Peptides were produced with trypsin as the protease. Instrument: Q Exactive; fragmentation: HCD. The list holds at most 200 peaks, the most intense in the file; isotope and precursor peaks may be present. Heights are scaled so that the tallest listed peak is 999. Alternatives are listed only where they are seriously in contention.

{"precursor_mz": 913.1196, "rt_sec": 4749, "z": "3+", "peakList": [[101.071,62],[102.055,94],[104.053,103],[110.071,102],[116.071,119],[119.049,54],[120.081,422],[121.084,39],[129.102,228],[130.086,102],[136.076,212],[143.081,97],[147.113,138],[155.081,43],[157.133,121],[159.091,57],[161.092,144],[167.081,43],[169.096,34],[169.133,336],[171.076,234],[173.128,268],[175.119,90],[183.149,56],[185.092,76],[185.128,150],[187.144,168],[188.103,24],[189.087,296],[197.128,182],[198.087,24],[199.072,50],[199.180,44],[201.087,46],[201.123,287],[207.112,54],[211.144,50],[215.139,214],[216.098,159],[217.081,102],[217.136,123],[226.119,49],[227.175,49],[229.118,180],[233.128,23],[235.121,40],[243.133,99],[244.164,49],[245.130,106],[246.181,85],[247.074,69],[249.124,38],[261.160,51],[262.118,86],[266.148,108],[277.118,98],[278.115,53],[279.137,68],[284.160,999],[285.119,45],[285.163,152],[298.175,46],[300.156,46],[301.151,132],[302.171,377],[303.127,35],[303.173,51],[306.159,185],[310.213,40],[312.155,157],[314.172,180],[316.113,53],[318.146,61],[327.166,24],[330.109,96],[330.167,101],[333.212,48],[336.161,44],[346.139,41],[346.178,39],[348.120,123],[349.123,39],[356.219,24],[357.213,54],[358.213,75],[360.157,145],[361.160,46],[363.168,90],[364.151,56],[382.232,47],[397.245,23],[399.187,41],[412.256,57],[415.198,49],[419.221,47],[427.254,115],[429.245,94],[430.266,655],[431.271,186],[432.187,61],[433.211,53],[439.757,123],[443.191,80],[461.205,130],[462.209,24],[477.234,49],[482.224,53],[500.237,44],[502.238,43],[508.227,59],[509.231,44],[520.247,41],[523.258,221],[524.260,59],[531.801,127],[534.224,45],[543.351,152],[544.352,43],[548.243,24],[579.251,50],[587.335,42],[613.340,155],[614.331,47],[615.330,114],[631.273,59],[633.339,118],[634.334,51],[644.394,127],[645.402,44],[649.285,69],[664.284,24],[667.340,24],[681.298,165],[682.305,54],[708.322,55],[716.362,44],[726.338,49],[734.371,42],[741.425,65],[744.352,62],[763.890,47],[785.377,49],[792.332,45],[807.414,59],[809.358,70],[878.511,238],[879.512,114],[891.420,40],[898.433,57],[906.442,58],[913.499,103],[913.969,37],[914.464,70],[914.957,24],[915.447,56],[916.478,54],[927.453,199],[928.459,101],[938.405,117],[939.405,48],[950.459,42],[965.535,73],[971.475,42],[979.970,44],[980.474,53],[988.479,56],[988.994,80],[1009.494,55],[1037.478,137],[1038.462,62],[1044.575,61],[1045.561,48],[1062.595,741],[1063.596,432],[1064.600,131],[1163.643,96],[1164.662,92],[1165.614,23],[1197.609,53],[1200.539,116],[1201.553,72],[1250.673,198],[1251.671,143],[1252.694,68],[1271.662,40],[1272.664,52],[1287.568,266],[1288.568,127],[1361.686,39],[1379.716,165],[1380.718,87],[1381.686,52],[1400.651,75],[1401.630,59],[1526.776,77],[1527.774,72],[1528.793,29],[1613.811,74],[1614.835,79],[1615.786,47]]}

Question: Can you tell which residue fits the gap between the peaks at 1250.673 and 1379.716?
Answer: The gap amounts to 129.043; the matching residue is glutamate (E) at residue mass 129.043.

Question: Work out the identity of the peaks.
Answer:
- 147.113: y1
- 246.181: y2
- 333.212: y3
- 430.266: y4
- 543.351: y5
- 644.394: y6
- 878.511: y8
- 439.757: y8(2+)
- 965.535: y9
- 1062.595: y10
- 531.801: y10(2+)
- 1163.643: y11
- 1250.673: y12
- 1379.716: y13
- 1526.776: y14
- 763.890: y14(2+)
- 1613.811: y15
- 807.414: y15(2+)
- 988.479: y18(2+)
- 189.087: b2
- 302.171: b3
- 433.211: b4
- 548.243: b5
- 649.285: b6
- 129.102: y1-H2O
- 130.086: y1-NH3
- 412.256: y4-H2O
- 382.232: y7-H2O(2+)
- 1044.575: y10-H2O
- 1045.561: y10-NH3
- 1361.686: y13-H2O
- 906.442: y17-NH3(2+)
- 979.970: y18-NH3(2+)
- 171.076: b2-H2O
- 284.160: b3-H2O
- 415.198: b4-H2O
- 631.273: b6-H2O
- 744.352: b7-H2O
- 891.420: b8-H2O
- 1038.462: b19-H2O(2+)
- 161.092: a2
- 167.081: PS-H2O internal
- 183.149: LP-CO internal
- 185.092: PS internal
- 187.144: TL-CO internal
- 188.103: NT-CO internal
- 197.128: TL-H2O internal
- 198.087: NT-H2O internal
- 199.072: DT-H2O internal
- 211.144: LP internal
- 215.139: TL internal
- 216.098: NT internal
- 217.081: DT internal
- 217.136: LM-CO internal
- 235.121: PH internal
- 245.130: LM internal
- 247.074: MD internal
- 249.124: FE-CO internal
- 261.160: LF internal
- 262.118: FN internal
- 277.118: FE internal
- 285.119: NTS-H2O internal
- 298.175: LPS internal
- 303.127: NTS internal
- 312.155: DTL-H2O internal
- 330.109: MDT-H2O internal
- 330.167: DTL internal
- 346.139: SFE-H2O internal
- 346.178: TLM internal
- 348.120: MDT internal
- 360.157: LMD internal
- 363.168: FNT internal
- 364.151: SFE internal
- 397.245: LPSV internal
- 461.205: TLMD internal
- 477.234: DTLF internal
- 520.247: PSPHT internal
- 633.339: PSPHTL internal
- 102.055: E immonium
- 104.053: M immonium
- 110.071: H immonium
- 120.081: F immonium
- 121.084: F immonium isotope
- 285.163: b3-H2O isotope
- 303.173: b3 isotope
- 349.123: MDT internal isotope
- 361.160: LMD internal isotope
- 431.271: y4 isotope
- 462.209: TLMD internal isotope
- 544.352: y5 isotope
- 645.402: y6 isotope
- 879.512: y8 isotope
- 980.474: y18-NH3(2+) isotope
- 1063.596: y10 isotope
- 1064.600: y10 2nd isotope
- 1251.671: y12 isotope
- 1380.718: y13 isotope
- 1527.774: y14 isotope

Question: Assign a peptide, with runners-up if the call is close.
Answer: STLMDTLFNTSFESTPSPHTLPSVK
ID confidence: very strong

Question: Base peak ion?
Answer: That peak, m/z 284.160, is b3-H2O: the first 3 residues (STL), charge 1+ after loss of water.

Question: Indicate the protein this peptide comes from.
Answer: Septin-2 (Septin2, P54359), residues 57 to 81.

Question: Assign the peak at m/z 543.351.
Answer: What appears at m/z 543.351 is y5, namely the last 5 residues (LPSVK), charge 1+.

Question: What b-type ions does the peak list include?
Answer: b2, b3, b4, b5 and b6.